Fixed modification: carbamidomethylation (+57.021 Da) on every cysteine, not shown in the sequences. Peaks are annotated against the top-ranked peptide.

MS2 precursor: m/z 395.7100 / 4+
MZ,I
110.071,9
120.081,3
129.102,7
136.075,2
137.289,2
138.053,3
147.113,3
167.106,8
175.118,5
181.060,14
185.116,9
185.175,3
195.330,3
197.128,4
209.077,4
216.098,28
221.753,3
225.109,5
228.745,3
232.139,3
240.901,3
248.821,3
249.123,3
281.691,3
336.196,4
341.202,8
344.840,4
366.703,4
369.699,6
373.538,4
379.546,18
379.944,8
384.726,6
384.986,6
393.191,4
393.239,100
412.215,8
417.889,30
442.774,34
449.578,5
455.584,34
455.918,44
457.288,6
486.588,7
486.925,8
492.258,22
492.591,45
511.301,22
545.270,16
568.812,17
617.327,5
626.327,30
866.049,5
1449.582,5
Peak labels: [(175.118, "y_1"), (393.239, "y_7^2"), (442.774, "y_8^2"), (511.301, "y_9^2"), (341.202, "y_9^3"), (568.812, "y_10^2"), (379.546, "y_10^3"), (626.327, "y_11^2"), (417.889, "y_11^3"), (455.584, "y_12^3"), (216.098, "b_2"), (336.196, "y_6-NH3^2"), (384.726, "y_7-NH3^2"), (617.327, "y_11-H2O^2"), (197.128, "internal-VP"), (110.071, "immonium H"), (455.918, "y_12^3 M+1")]
What it could be:
1) SQIDDHVPKRASAR | 99%
Theoretical neutral mass: 1578.8227 Da | Intensity explained: 62% | Backbone bonds with an ion: 7 of 13 | Protein's organism: Homo sapiens | Order not shown by the fragments: S1-Q2, P8-A13

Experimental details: Taxon: Homo sapiens. Note that fragmentation was by HCD.